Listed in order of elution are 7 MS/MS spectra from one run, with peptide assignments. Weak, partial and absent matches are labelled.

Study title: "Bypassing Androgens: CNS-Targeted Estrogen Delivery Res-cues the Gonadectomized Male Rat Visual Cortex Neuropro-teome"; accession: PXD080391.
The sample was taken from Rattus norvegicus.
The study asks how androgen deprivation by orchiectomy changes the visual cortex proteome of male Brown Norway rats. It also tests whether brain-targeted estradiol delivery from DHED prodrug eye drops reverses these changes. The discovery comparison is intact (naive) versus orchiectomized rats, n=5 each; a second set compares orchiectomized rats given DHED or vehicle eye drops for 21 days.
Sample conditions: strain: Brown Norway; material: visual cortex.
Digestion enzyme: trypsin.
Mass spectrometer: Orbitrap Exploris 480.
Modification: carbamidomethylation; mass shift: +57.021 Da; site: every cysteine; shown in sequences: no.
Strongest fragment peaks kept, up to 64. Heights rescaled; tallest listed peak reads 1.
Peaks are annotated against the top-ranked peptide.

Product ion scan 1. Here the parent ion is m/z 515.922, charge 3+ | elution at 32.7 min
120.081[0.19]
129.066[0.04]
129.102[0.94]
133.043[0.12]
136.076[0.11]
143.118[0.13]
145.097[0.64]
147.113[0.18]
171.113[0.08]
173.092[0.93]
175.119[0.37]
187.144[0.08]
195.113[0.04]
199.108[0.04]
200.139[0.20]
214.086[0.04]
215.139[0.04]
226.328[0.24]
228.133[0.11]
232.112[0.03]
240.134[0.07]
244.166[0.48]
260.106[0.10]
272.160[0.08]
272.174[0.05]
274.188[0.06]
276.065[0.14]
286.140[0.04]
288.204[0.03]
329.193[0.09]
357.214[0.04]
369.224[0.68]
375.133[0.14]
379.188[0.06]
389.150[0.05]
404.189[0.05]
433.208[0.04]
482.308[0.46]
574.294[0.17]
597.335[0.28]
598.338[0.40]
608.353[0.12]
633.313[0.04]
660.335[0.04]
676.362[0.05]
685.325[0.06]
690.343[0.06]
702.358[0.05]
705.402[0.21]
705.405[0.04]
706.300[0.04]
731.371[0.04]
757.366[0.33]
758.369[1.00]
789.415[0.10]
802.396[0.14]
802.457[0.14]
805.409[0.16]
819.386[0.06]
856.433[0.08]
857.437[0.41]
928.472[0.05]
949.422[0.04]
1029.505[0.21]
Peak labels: y1 at 175.12, y5 at 574.29, y6-NH3 at 685.33, y3 at 404.19, y6 at 702.36
Call: TN(deam)EKEQLQGLNDR
Assignment confidence: very weak, 30%
Could also be: TNEKEQ(deam)LQGLNDR, very weak, 5%

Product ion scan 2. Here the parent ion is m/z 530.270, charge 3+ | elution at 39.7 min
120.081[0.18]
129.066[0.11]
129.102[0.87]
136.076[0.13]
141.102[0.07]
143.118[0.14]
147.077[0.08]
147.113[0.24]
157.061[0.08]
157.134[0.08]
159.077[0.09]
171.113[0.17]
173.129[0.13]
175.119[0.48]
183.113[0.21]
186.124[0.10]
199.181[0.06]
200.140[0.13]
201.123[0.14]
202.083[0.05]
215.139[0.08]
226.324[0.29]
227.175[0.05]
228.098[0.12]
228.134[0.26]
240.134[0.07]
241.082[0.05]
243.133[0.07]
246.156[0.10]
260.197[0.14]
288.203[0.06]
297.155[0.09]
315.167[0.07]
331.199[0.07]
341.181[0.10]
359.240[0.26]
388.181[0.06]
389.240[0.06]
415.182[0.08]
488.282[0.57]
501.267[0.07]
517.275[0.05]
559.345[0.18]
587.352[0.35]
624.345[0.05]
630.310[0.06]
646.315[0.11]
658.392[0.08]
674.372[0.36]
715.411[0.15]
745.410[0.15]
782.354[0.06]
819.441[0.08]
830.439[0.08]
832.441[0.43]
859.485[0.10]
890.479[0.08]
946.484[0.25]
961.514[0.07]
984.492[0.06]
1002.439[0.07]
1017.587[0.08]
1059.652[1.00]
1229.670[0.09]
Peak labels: y4 at 488.28, y1 at 175.12, y5 at 587.35, internal-GAV at 228.13, y3 at 359.24, y7 at 715.41, y2 at 246.16, b2 at 186.12, y8 at 830.44, y6 at 658.39, b5 at 501.27, b10 at 1002.44, b4 at 388.18, b6 at 630.31
Call: GKSDIEEN(deam)GAVEIAR
Assignment confidence: moderate, 75%
Could also be: GKSDIEENGAVEIAR selected as M+1, very weak, 10%
Protein: cAMP-dependent protein kinase type II-beta regulatory subunit (Prkar2b, P12369)

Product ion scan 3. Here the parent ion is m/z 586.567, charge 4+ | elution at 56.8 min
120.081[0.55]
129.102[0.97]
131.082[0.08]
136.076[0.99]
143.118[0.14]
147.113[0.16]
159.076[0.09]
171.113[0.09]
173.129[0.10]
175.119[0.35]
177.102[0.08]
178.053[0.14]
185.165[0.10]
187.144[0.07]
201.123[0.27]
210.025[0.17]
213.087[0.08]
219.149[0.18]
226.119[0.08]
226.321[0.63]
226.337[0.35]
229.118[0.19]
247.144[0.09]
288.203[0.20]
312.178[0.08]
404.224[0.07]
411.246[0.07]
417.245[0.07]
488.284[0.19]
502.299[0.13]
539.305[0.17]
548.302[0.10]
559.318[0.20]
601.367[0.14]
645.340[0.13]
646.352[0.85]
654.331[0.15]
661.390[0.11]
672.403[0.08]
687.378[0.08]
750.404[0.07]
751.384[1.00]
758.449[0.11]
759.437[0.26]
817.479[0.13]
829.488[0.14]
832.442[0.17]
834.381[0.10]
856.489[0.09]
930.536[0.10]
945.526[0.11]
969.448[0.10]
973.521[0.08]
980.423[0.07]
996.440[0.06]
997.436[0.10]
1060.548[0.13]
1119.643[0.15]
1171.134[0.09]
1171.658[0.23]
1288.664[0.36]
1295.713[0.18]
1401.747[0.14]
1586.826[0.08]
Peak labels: y6 at 751.38, Y immonium at 136.08, F immonium at 120.08, y1 at 175.12, y4 at 539.31, y5 at 654.33, y2 at 312.18, y3 at 411.25
Call: LKDIDKQYVGFATLPN(deam)QVHR
Assignment confidence: strong, 85%
Could also be: none in contention
Chemical formula: C106H167N29O31
Calculated mass: 2342.2383 Da
Protein: Isoform 2 of Septin-5 (Septin5, Q9JJM9-2)

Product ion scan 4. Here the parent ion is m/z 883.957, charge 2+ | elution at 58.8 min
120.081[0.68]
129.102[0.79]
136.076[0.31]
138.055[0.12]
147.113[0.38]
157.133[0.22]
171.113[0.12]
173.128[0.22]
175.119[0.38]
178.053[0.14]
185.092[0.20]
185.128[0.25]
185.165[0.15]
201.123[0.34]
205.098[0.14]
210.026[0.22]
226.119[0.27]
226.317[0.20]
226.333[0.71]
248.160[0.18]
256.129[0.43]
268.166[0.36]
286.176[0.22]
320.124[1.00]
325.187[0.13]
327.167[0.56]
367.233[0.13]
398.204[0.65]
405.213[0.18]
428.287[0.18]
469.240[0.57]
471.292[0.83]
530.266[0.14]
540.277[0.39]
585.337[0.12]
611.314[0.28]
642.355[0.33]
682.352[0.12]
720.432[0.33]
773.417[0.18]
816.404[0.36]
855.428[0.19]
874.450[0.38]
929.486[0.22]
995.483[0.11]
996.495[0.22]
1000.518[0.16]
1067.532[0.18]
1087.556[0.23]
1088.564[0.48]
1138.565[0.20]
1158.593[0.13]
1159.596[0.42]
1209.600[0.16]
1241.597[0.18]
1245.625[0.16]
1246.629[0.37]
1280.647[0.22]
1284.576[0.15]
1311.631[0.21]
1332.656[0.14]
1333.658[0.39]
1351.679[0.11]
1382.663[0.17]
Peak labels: y1-H2O at 129.10, y1 at 147.11, b3-H2O at 268.17, y6 at 720.43, Y immonium at 136.08, b2 at 185.13, a2 at 157.13, b3 at 286.18, y11 at 1311.63, y2 at 248.16, y12 at 1382.66, b4-H2O at 367.23, y8 at 995.48
Call: AITVASQTN(deam)CPLYVTK
Assignment confidence: strong, 95%
Could also be: none in contention
Chemical formula: C77H127N19O26S
Calculated mass: 1765.8920 Da
Protein: Dihydropyrimidinase-related protein 3 (Dpysl3, Q62952)

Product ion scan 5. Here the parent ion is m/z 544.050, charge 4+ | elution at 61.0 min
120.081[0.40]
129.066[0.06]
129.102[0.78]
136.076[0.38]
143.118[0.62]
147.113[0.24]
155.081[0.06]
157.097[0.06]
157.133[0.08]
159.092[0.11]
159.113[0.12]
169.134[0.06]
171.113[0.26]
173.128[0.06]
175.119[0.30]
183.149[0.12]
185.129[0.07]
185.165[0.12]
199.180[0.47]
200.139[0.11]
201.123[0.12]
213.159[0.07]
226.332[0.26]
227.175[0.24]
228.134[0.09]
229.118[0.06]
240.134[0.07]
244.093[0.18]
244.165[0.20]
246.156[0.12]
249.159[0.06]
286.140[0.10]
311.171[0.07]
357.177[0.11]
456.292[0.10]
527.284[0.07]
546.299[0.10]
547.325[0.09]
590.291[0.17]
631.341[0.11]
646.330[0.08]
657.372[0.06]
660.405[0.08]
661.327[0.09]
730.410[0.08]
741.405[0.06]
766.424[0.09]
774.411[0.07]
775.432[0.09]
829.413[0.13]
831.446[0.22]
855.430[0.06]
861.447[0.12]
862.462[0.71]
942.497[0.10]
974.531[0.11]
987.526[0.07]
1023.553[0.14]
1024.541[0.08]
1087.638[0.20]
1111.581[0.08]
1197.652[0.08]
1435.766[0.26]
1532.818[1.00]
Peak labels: y13 at 1532.82, a2 at 143.12, y1 at 175.12, b2 at 171.11, y12 at 1435.77, internal-ENL at 357.18, y8 at 974.53, y4 at 546.30, y5 at 661.33, y9 at 1111.58, internal-PPVQHS at 646.33, b5 at 527.28, y6 at 774.41
Call: AVENLIPPVQHSLLDQKDR selected as M+1
Assignment confidence: very strong, 98%
Could also be: none in contention
Chemical formula: C95H158N28O30
Calculated mass: 2171.1699 Da
Protein: WD repeat-containing protein 7 (Wdr7, Q9ERH3)

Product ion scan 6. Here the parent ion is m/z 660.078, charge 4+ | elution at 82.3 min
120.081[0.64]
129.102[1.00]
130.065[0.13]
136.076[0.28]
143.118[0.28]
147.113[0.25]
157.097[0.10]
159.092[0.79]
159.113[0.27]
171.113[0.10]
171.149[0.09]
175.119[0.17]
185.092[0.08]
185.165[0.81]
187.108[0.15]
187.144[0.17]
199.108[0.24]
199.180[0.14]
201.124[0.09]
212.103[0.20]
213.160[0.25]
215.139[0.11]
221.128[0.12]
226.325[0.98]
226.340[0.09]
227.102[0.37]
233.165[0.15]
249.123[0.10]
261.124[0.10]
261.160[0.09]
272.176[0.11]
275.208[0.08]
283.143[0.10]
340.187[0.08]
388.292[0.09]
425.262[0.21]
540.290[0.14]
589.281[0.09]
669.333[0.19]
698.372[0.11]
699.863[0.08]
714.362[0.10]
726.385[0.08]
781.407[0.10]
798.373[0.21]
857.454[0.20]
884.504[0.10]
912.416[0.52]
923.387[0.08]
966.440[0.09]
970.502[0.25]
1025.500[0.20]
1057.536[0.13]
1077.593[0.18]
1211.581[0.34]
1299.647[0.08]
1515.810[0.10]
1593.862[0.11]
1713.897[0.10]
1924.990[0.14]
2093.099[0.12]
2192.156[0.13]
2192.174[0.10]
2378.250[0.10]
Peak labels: W immonium at 159.09, F immonium at 120.08, y7 at 912.42, y9 at 1211.58, a2 at 143.12, y6 at 798.37, y3 at 425.26, y8 at 1025.50, y5 at 669.33, y1 at 175.12, y4 at 540.29, b2 at 171.11, b8 at 966.44
Call: GIWHNDN(deam)KTFLVWINEEDHLR
Assignment confidence: weak, 45%
Could also be: GIWHN(deam)DNKTFLVWINEEDHLR, weak, 45%
Protein: Creatine kinase B-type (Ckb, P07335)

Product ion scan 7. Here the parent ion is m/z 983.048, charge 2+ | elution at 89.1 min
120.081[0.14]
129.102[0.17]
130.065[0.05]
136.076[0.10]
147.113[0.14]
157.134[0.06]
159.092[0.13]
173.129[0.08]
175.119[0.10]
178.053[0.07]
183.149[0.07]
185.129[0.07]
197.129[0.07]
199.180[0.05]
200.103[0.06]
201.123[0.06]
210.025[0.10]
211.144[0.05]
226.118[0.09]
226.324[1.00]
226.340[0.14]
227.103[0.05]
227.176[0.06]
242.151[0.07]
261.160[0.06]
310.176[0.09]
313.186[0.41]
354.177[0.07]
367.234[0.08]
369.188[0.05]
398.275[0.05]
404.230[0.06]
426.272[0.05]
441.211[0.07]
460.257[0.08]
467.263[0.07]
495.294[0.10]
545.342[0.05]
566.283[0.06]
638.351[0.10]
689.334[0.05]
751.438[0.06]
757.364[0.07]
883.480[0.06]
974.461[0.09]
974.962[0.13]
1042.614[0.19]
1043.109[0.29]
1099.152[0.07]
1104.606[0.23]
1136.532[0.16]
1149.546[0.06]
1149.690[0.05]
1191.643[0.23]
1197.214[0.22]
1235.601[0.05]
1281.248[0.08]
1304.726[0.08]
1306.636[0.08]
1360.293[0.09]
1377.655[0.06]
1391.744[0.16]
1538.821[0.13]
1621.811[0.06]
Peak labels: b3 at 313.19, y9 at 1104.61, y10 at 1191.64, y1-H2O at 129.10, y12 at 1391.74, F immonium at 120.08, y1 at 147.11, y13 at 1538.82, y5 at 638.35, Y immonium at 136.08, y2 at 310.18, internal-AQLF at 460.26, y11 at 1304.73, internal-PQQ at 354.18, b2 at 185.13, internal-SPQQ at 441.21, internal-PQQI at 467.26, a2 at 157.13, y6 at 751.44, b4 at 426.27, a4 at 398.28
Call: IAQLFSISPQQISQIYK selected as M+1
Assignment confidence: very strong, 99%
Could also be: none in contention
Chemical formula: C91H146N22O26
Calculated mass: 1963.0779 Da
Protein: RCG50655 (Tfcp2, A6KCK2)